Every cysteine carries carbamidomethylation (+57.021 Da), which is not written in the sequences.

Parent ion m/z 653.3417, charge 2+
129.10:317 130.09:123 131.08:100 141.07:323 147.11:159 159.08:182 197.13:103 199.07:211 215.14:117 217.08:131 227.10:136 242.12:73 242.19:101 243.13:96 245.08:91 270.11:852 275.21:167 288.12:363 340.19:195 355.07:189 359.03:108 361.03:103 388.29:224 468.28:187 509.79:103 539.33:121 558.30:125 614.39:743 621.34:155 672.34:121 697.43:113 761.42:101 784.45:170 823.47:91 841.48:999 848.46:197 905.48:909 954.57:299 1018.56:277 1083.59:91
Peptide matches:
* ASELGSM[Oxidation]PELKK (99%)
Mods: oxidation on M7 | Formula: C55H96N14O20S | Protein: Leucine--tRNA ligase, cytoplasmic (LARS1, Q9P2J5) | Protein positions: 973-984 | Taxon: Homo sapiens | Observed mass: 1304.669 Da | Stretches of unproven order: A1-S2, P8-E9
Matched peaks: 129.10 (y(1)-H2O) | 130.09 (y(1)-NH3) | 131.08 (a(2)) | 141.07 (b(2)-H2O) | 147.11 (y(1)) | 159.08 (b(2)) | 199.07 (SE-H2O internal) | 215.14 (EL-CO internal) | 217.08 (SE internal) | 227.10 (PE internal) | 242.19 (LK internal) | 243.13 (EL internal) | 270.11 (b(3)-H2O) | 275.21 (y(2)) | 288.12 (b(3)) | 340.19 (PEL internal) | 388.29 (y(3)) | 468.28 (PELK internal) | 509.79 (y(9)^2+) | 614.39 (y(5)) | 621.34 (prec-CH4SO^2+) | 697.43 (y(6)-CH4SO) | 761.42 (y(6)) | 784.45 (y(7)-CH4SO) | 841.48 (y(8)-CH4SO) | 848.46 (y(7)) | 905.48 (y(8)) | 954.57 (y(9)-CH4SO) | 1018.56 (y(9))

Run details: Material from Homo sapiens was analysed. Fragmentation type: HCD.